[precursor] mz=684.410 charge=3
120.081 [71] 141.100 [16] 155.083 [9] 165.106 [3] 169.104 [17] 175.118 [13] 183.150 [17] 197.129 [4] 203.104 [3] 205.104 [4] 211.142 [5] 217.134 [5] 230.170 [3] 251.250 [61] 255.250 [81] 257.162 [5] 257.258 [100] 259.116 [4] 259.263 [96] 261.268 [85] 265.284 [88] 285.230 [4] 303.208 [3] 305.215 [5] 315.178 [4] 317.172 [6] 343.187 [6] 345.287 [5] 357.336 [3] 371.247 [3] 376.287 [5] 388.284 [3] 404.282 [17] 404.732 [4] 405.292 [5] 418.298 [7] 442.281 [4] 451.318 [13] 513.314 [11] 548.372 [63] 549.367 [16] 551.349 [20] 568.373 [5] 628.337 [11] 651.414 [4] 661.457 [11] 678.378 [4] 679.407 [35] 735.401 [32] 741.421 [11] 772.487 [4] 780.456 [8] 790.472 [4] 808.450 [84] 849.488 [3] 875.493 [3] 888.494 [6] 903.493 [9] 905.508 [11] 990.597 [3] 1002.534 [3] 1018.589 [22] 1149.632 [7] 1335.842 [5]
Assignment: [+304.2071]-VFQEPLMLQLPK[+304.2071]
Match probability: 99%
Lower-ranked matches: none
Modifications: a TMTpro tag on the N-terminus and a TMTpro tag on K12
Elemental formula: C84[13C]14H161N17[15N]4O23S
Share of listed intensity explained: 32%
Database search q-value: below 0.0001
Source protein: Cathepsin L (LOC100768693, G3INC5)
Residues: 105-116
Protein's organism: Cricetulus griseus
Order not fixed by the main ion series: L8-Q9
What each peak is: 451.318 [y1] | 548.372 [y2] | 661.457 [y3] | 404.282 [b1] | 551.349 [b2] | 679.407 [b3] | 808.450 [b4] | 905.508 [b5] | 1018.589 [b6] | 1149.632 [b7] | 772.487 [y4-NH3] | 376.287 [a1] | 651.414 [a3] | 780.456 [a4] | 990.597 [a6] | 120.081 [immonium F] | 305.215 [whole tag]

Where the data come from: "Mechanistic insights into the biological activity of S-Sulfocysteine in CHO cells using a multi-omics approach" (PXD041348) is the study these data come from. The sample was obtained from Cricetulus griseus. Recorded for this sample: run type: fraction series; strain: CHO-K1 GS; material: cells; extract: tryptic peptides, high pH reversed-phase fraction; fraction: fraction 4. Peptides were generated by digestion with trypsin. The instrument in this experiment was timsTOF Pro.